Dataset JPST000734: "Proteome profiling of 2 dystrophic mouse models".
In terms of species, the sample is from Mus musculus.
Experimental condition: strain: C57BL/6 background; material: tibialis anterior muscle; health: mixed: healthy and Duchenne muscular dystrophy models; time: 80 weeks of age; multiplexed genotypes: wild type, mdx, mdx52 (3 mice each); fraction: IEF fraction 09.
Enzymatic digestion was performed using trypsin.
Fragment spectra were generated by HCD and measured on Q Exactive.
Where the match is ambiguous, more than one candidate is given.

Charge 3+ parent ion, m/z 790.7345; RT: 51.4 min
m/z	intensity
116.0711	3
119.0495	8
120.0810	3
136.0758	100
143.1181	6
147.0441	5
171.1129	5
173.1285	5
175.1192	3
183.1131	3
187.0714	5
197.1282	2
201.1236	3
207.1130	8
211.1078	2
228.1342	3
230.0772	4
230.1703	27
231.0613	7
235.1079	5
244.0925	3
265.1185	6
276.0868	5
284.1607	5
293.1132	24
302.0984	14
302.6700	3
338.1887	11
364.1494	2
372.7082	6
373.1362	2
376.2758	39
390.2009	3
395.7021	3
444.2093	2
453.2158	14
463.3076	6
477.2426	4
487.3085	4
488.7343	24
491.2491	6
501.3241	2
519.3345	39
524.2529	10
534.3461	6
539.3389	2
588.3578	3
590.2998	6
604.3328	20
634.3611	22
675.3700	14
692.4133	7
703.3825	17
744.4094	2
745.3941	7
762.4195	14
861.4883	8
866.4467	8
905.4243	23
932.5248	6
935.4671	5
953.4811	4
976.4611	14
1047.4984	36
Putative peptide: [TMT6plex]-C[Carbamidomethyl]TLADDAAYEVAVQDE[Methyl]K[TMT6plex] [90%]
Modifications: a TMT 6/10/11-plex tag on the N-terminus, carbamidomethylation on C1, methylation on E16 and a TMT 6/10/11-plex tag on K17 | Formula: C96[13C]8H166N22[15N]2O36S | Theoretical neutral mass: 2369.1826 Da | Error: -0.4 ppm | Share of listed intensity explained: 71% | Bond coverage: 13 of 16 | Protein match: Myosin-binding protein C, fast-type (Mybpc2, Q5XKE0) | Precursor neutral mass: 2369.182 Da
Fragment assignments: 376.28 -> y1+, 519.33 -> y2+, 634.36 -> y3+, 762.42 -> y4+, 861.49 -> y5+, 932.52 -> y6+, 390.20 -> b1+, 491.25 -> b2+, 604.33 -> b3+, 675.37 -> b4+, 905.42 -> b6+, 976.46 -> b7+, 1047.50 -> b8+, 501.32 -> y2-H2O+, 744.41 -> y4-H2O+, 745.39 -> y4-NH3+, 372.71 -> y4-H2O++, 143.12 -> int. VA-CO, 171.11 -> int. VA, 187.07 -> int. AD, 207.11 -> int. AY-CO, 228.13 -> int. VQ, 231.06 -> int. DD, 235.11 -> int. AY, 244.09 -> int. QD, 265.12 -> int. YE-CO, 293.11 -> int. YE, 302.10 -> int. ADD, 364.15 -> int. AYE, 373.14 -> int. ADDA, 136.08 -> imm(Y), 230.17 -> tag ion